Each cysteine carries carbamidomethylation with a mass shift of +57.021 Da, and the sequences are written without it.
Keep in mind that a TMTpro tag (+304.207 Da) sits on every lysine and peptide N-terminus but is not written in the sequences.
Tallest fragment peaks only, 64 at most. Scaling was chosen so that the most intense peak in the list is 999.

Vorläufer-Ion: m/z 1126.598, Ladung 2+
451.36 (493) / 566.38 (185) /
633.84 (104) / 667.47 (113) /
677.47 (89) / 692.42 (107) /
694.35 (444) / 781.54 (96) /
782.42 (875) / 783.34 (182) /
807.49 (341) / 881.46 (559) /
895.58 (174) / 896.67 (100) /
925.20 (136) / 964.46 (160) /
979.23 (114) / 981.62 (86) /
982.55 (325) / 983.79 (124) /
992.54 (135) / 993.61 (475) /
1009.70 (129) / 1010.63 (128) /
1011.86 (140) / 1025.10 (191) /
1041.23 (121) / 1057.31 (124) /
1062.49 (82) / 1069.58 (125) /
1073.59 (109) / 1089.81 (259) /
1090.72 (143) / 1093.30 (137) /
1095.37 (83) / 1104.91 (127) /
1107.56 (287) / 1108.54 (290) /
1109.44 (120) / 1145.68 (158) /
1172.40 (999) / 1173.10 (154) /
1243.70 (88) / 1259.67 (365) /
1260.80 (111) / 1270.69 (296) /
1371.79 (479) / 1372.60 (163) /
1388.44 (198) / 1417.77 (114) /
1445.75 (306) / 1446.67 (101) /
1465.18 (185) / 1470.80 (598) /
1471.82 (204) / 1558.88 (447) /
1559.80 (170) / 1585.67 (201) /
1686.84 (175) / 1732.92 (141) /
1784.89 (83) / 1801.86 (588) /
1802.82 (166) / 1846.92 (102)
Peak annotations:
m/z 451.36: y_1
m/z 566.38: y_2
m/z 694.35: y_3
m/z 807.49: y_4
m/z 993.61: y_5
m/z 1107.56: y_6
m/z 1270.69: y_7
m/z 1371.79: y_8
m/z 1470.80: y_9
m/z 1732.92: y_11
m/z 1846.92: y_12
m/z 667.47: b_3
m/z 782.42: b_4
m/z 881.46: b_5
m/z 982.55: b_6
m/z 1145.68: b_7
m/z 1259.67: b_8
m/z 1445.75: b_9
m/z 1558.88: b_10
m/z 1686.84: b_11
m/z 1801.86: b_12
m/z 964.46: b_6-H2O
m/z 1784.89: b_12-NH3
m/z 1417.77: a_9
m/z 677.47: y_3-NH3 or y_8-H2O^2
m/z 783.34: b_4+i
m/z 1260.80: b_8+i
m/z 1372.60: y_8+i
m/z 1446.67: b_9+i
m/z 1471.82: y_9+i
m/z 1559.80: b_10+i
m/z 1802.82: b_12+i
Putative peptide: TNFDVTYNWIQDK
Probability correct: 99%
Formula: C91[13C]14H156N20[15N]4O30
Theoretical neutral mass: 2251.1770 Da
Share of listed intensity explained: 64%
Cleavages seen: 12 of 12
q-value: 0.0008
Taxon: Homo sapiens
Precursor neutral mass: 2251.181 Da
Termini: one end was not made by the enzyme

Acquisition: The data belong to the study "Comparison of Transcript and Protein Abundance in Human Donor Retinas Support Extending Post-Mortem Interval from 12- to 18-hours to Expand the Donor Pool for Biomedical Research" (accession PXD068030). Sample origin: Homo sapiens. Sample conditions: material: retina (macular punch inferior to fovea); mixed in multiplex: post-mortem interval 12 h and 18 h, 7 donors; fraction: high pH fraction 30% acetonitrile. Proteolysis: trypsin. Acquired on Orbitrap Eclipse with CID. Expect fragment mass errors of up to 0.5 m/z.